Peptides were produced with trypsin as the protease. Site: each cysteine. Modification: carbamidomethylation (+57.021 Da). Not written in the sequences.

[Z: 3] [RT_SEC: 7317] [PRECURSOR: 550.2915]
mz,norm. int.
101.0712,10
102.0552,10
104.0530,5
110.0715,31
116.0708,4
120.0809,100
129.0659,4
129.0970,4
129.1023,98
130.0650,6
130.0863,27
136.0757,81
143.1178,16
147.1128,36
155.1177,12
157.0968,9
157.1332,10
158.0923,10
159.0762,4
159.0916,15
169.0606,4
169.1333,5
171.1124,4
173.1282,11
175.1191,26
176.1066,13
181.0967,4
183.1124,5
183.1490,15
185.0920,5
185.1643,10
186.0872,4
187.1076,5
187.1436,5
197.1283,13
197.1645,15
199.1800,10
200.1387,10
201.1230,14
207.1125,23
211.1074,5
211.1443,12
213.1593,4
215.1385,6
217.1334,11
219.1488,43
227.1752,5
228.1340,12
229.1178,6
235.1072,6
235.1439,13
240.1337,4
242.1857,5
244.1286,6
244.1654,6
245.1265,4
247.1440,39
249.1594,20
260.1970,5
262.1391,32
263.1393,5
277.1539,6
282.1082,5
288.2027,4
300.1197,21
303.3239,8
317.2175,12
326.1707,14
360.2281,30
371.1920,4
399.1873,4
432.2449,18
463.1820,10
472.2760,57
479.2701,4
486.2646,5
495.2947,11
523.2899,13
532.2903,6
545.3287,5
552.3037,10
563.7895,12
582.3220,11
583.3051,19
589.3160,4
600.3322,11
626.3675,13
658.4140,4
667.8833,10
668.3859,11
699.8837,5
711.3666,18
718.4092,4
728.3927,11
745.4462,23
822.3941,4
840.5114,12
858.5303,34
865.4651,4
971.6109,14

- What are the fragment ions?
  147.11 = y_1 +K, 262.14 = y_2 +D, 472.28 = y_4 +PI, 600.33 = y_5 +Q, 728.39 = y_6 +Q, 563.79 = y_10++, 247.14 = b_2 +FV, 360.23 = b_3 +L, 523.29 = b_4 +Y, 822.39 = b_7 +PSD, 129.10 = y_1-H2O, 130.09 = y_1-NH3, 244.13 = y_2-H2O, 582.32 = y_5-H2O, 583.31 = y_5-NH3, 711.37 = y_6-NH3, 219.15 = a_2, 495.29 = a_4, 282.11 = internal-PSD-H2O, 300.12 = internal-PSD, 326.17 = internal-PID, 399.19 = internal-PSDV, 463.18 = internal-YPSD, 101.07 = Imm-Q, 120.08 = Imm-F, 136.08 = Imm-Y

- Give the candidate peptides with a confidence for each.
  FVLYPSDVQQPIDK
Reliability: confident

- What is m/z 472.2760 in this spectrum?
  The peak at m/z 472.2760 belongs to y_4, i.e. the last 4 residues (PIDK), charge 1+.

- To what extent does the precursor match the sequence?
  A theoretical m/z of 550.2909 puts the error at +1.1 ppm.